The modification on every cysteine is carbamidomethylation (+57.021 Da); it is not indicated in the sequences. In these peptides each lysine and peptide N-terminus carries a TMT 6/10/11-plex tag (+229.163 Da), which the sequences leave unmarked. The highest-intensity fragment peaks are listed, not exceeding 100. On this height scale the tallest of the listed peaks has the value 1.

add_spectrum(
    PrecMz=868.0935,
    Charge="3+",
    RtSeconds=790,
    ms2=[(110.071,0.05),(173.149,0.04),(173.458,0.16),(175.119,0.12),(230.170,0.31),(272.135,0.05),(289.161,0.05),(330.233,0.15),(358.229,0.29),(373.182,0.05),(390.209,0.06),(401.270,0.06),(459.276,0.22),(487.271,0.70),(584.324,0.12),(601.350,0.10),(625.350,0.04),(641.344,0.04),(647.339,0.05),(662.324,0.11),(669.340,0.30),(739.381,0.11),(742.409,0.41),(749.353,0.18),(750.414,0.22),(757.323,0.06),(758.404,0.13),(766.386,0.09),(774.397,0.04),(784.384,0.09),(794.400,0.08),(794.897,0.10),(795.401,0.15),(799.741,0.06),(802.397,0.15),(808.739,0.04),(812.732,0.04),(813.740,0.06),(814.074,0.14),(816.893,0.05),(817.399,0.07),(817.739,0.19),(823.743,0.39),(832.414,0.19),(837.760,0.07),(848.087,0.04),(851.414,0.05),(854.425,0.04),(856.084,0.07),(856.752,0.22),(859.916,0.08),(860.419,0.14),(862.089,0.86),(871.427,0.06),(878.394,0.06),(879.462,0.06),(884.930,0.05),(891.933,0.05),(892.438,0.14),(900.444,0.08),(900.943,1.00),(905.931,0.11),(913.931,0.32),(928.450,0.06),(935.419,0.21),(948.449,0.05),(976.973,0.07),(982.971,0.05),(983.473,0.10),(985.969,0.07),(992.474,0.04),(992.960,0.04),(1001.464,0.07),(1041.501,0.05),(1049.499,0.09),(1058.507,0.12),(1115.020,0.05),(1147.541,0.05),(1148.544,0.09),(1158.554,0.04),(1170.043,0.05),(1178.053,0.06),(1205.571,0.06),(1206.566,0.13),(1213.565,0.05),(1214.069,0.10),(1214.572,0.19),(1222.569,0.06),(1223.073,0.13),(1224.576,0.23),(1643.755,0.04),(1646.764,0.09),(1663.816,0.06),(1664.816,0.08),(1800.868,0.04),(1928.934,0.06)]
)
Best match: QEPW(diox)HGENAKGESGQSTNR
Confidence: probable
Competing matches: none close
Modified residues: dioxidation on W4; Calculated mass: 2601.2573 Da; Error: +0.5 ppm; Protein: Semenogelin-1 (SEMG1, P04279); Protein positions: 395-413; Protein's organism: Homo sapiens; Measured neutral mass: 2601.259 Da; Residues whose order the peaks leave open: G6-E7, N8-K10, G14-S16
Peak identities:
110.07 → H immonium
175.12 → y1
230.17 → tag ion
272.14 → y2-NH3
289.16 → y2
330.23 → a1
358.23 → b1
373.18 → y3-NH3
390.21 → y3
459.28 → a2
487.27 → b2
584.32 → b3
662.32 → y6
739.38 → y12^2
749.35 → y7
774.40 → a4
784.38 → b4-H2O
794.90 → y13-H2O^2
795.40 → y13-H2O^2 13C
802.40 → b4
832.41 → y14^2
854.43 → b11-NH3^2
862.09 → p-H2O^3
878.39 → y8
891.93 → y15-H2O^2
892.44 → y15-NH3^2
900.94 → y15^2
935.42 → y9
1001.46 → y16-NH3^2
1049.50 → y17-H2O^2
1058.51 → y17^2
1148.54 → b17-H2O^2
1205.57 → b18-H2O^2
1214.57 → b18^2
1663.82 → y14
1664.82 → y14 13C
1800.87 → y15

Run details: Organism(s): Homo sapiens. The sample: material: sperm from semen; clinical group: normal. The digestion used trypsin. Fragmentation by HCD; spectra measured on Orbitrap Fusion.